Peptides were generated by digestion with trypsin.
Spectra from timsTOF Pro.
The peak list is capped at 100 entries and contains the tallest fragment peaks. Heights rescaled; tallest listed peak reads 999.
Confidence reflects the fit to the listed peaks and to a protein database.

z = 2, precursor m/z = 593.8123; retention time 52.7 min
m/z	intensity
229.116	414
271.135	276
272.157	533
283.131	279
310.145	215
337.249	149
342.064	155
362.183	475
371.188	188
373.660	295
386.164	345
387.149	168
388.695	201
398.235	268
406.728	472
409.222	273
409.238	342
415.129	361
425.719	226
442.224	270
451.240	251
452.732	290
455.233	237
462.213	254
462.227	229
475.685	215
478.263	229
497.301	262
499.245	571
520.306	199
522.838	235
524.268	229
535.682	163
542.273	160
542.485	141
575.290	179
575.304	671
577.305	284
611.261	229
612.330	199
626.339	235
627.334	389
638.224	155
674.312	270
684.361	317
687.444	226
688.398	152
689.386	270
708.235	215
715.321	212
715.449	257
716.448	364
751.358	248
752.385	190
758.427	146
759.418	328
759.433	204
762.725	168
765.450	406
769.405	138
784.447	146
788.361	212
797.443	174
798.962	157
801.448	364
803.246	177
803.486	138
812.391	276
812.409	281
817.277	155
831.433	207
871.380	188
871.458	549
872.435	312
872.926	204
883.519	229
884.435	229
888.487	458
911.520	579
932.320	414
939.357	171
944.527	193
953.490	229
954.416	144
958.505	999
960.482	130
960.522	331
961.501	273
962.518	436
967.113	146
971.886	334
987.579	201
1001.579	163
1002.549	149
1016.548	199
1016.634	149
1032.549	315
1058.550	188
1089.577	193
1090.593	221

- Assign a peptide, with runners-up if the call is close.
  1) DLAQALLDAEK, probable

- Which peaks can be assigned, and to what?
  b2 229.12
a3 272.16
y4 462.21
b5 499.25
y5 575.30
b6 612.33
y6 688.40
y7 759.42
y9 958.51

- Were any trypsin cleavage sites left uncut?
  No.

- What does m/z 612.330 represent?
  m/z 612.330: b6, the first 6 residues (DLAQAL), charge 1+.

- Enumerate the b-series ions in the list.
  b2, b5 and b6.

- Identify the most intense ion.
  Ion: y9. m/z: 958.505. Corresponds to the last 9 residues (AQALLDAEK), charge 1+.